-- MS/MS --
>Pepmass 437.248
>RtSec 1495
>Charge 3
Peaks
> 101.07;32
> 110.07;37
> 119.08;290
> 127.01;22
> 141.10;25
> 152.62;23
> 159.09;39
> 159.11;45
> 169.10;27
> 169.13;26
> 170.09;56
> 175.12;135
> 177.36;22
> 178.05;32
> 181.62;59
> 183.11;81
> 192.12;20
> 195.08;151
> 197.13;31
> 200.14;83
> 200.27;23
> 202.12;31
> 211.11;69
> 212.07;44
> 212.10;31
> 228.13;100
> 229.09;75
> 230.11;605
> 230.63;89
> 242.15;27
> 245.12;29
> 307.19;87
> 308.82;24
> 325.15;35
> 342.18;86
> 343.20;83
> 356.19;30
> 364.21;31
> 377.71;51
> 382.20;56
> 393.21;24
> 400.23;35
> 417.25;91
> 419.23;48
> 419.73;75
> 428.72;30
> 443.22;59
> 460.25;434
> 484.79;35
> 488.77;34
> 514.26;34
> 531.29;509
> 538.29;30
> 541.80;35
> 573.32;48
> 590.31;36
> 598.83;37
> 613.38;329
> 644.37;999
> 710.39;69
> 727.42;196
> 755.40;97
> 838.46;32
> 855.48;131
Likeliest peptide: LNNLQNPVNKR (99%)
Formula: C55H96N20O17; Cleavages seen: 8 of 10; From protein: (thale cress) hypothetical protein (At2g35605, A0A178VYP2); Residues: 64-74; Organism: Arabidopsis thaliana
Marked peaks: immonium Q at 101.07, y1 at 175.12, a2 at 200.14, b2-NH3 at 211.11, b2 at 228.13, y5^2+ at 307.19, b3-NH3 at 325.15, b3 at 342.18, NLQ internal at 356.19, y6^2+ at 364.21, y3-NH3 at 400.23, y3 at 417.25, y7-NH3^2+ at 419.73, y8^2+ at 484.79, y9^2+ at 541.80, y10-NH3^2+ at 590.31, y10^2+ at 598.83, y5 at 613.38, y6-NH3 at 710.39, y6 at 727.42, y7-NH3 at 838.46, y7 at 855.48

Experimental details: Species of origin: Arabidopsis thaliana. The proteins underwent trypsin digestion. Mass spectrometer: Orbitrap Fusion. Fragmentation method: HCD.